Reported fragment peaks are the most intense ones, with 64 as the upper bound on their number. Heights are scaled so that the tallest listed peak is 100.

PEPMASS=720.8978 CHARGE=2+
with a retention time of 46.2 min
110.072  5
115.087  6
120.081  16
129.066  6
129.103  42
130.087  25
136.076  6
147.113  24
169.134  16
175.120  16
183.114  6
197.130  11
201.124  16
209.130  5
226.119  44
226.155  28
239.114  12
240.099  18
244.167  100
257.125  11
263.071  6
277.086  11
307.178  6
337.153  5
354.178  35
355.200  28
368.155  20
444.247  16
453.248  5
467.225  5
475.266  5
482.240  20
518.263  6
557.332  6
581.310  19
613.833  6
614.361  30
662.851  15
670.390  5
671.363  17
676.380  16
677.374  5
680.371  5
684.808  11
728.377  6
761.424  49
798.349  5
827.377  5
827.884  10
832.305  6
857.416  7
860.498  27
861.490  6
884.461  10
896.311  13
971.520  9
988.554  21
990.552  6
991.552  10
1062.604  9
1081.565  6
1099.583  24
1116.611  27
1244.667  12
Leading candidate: VPQQQVFGLAEPK, 99%
Modified residues: none
Calculated monoisotopic mass: 1439.7773 Da
Precursor mass error: +2.6 ppm
Intensity explained: 72%
Protein match: Spermatogenesis-associated protein 13 (SPATA13, Q96N96)
Residues: 622-634
Organism: Homo sapiens
Measured neutral mass: 1439.781 Da
Fragment assignments:
110.072  5 n/a
115.087  6 n/a
120.081  16 imm. F
129.066  6 n/a
129.103  42 y1-H2O+
130.087  25 y1-NH3+
136.076  6 n/a
147.113  24 y1+
169.134  16 a2+
175.120  16 n/a
183.114  6 n/a
197.130  11 b2+
201.124  16 n/a
209.130  5 n/a
226.119  44 internal-PQ
226.155  28 y2-H2O+
239.114  12 n/a
240.099  18 n/a
244.167  100 y2+
257.125  11 internal-QQ
263.071  6 n/a
277.086  11 n/a
307.178  6 b3-H2O+
337.153  5 n/a
354.178  35 internal-PQQ
355.200  28 y3-H2O+
368.155  20 n/a
444.247  16 y4+
453.248  5 b4+
467.225  5 n/a
475.266  5 n/a
482.240  20 internal-PQQQ
518.263  6 n/a
557.332  6 y5+
581.310  19 b5+
613.833  6 y11-H2O++
614.361  30 y6+
662.851  15 y12-NH3++
670.390  5 n/a
671.363  17 y12++
676.380  16 n/a
677.374  5 n/a
680.371  5 b6+
684.808  11 n/a
728.377  6 internal-PQQQVF
761.424  49 y7+
798.349  5 n/a
827.377  5 n/a
827.884  10 n/a
832.305  6 n/a
857.416  7 n/a
860.498  27 y8+
861.490  6 n/a
884.461  10 b8+
896.311  13 n/a
971.520  9 y9-NH3+
988.554  21 y9+
990.552  6 n/a
991.552  10 n/a
1062.604  9 n/a
1081.565  6 n/a
1099.583  24 y10-NH3+
1116.611  27 y10+
1244.667  12 y11+

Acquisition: Material from Homo sapiens was analysed. These are HCD spectra.